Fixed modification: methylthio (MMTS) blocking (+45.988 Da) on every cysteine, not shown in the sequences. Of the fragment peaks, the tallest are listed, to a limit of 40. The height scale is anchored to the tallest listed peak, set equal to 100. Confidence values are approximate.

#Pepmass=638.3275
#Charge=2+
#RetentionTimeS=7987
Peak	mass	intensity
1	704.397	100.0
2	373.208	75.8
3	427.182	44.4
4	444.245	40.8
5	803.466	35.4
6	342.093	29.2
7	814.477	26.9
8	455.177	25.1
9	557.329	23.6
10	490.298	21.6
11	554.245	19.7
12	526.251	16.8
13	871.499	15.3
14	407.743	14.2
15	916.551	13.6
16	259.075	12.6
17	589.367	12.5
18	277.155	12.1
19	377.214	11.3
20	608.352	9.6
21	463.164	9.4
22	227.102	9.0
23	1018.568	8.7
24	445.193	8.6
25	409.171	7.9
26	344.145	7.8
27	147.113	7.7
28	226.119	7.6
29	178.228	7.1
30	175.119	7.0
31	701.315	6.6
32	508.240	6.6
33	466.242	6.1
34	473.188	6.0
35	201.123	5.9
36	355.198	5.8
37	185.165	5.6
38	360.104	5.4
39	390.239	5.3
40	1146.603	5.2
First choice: EN(+0.98)DLVFLAPEK
Match probability: 0.98
Modified residues: deamidation on N2 | Formula: C58H90N12O20 | Matched intensity: 61% | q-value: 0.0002 | Protein: Probable helicase senataxin (Setx, A2AKX3) | Species: Mus musculus | Precursor neutral mass: 1274.640 Da | Order not shown by the fragments: N2-D3, P9-E10
Fragment annotation:
mz,ion
147.113,y1
227.102,internal PE
342.093,b3-H2O
344.145,internal N(+0.98)DL
355.198,y3-H2O
360.104,b3
373.208,y3
444.245,y4
445.193,a4
455.177,b4-H2O
473.188,b4
554.245,b5-H2O
557.329,y5
701.315,b6-H2O
704.397,y6
803.466,y7
916.551,y8
1146.603,y10

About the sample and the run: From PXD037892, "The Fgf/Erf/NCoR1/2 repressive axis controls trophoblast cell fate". Species of origin: Mus musculus. Recorded for this sample: strain: TSGFP trophoblast stem cell line; material: trophoblast stem cells; genotype: Tbl1x-3xFlag overexpression; treatment: PD0325901; dose: 3 µM; extract: anti-FLAG co-immunoprecipitation of nuclear extract, on-bead digest; method: Orbitrap Fusion Lumos. The sample was digested using trypsin. Method used for fragmentation: HCD.